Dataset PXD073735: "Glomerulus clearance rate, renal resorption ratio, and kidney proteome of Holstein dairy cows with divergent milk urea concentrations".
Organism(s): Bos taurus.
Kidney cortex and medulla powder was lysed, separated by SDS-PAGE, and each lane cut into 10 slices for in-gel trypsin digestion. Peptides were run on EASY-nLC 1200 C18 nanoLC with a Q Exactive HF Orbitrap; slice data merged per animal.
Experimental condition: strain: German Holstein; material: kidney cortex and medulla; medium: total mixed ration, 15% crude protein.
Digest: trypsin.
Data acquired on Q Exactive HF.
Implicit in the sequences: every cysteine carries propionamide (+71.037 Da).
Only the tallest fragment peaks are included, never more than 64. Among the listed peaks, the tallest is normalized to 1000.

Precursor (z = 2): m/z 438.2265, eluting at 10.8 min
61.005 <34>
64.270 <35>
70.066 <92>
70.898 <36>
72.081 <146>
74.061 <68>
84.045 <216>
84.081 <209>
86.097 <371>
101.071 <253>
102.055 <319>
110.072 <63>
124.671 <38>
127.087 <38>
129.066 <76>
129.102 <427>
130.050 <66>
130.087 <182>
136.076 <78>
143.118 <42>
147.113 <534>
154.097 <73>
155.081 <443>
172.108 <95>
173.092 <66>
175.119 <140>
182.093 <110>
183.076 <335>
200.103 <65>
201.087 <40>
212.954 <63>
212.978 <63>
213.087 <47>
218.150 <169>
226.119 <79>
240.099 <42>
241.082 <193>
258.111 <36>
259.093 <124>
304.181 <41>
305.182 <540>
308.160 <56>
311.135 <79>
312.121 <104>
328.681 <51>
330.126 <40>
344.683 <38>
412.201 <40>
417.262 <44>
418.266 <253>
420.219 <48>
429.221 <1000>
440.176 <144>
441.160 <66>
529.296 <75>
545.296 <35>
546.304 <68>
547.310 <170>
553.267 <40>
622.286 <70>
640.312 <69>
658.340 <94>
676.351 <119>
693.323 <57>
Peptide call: QAEEISAK
Chance of being right: 99%
Modifications: none; Precursor error: -1.3 ppm; Bond coverage: 6 of 7; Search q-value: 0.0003; Protein: Plectin (PLEC, A0A3Q1MRS3); Protein's organism: Bos taurus
Fragment annotation:
61.005 <34> none
64.270 <35> none
70.066 <92> none
70.898 <36> none
72.081 <146> none
74.061 <68> none
84.045 <216> imm. E-H2O
84.081 <209> imm. K-NH3
86.097 <371> imm. L/I
101.071 <253> a1
102.055 <319> imm. E
110.072 <63> none
124.671 <38> none
127.087 <38> none
129.066 <76> none
129.102 <427> y1-H2O
130.050 <66> none
130.087 <182> y1-NH3
136.076 <78> none
143.118 <42> none
147.113 <534> y1
154.097 <73> none
155.081 <443> none
172.108 <95> a2
173.092 <66> AE-CO internal
175.119 <140> none
182.093 <110> b2-H2O
183.076 <335> b2-NH3
200.103 <65> b2
201.087 <40> AE internal
212.954 <63> none
212.978 <63> none
213.087 <47> none
218.150 <169> y2
226.119 <79> none
240.099 <42> none
241.082 <193> EE-H2O internal
258.111 <36> none
259.093 <124> EE internal
304.181 <41> none
305.182 <540> y3
308.160 <56> none
311.135 <79> b3-H2O
312.121 <104> b3-NH3
328.681 <51> none
330.126 <40> none
344.683 <38> none
412.201 <40> none
417.262 <44> none
418.266 <253> y4
420.219 <48> none
429.221 <1000> p-H2O^2
440.176 <144> b4-H2O
441.160 <66> b4-NH3
529.296 <75> y5-H2O
545.296 <35> none
546.304 <68> none
547.310 <170> y5
553.267 <40> b5-H2O
622.286 <70> none
640.312 <69> none
658.340 <94> y6-H2O
676.351 <119> y6
693.323 <57> none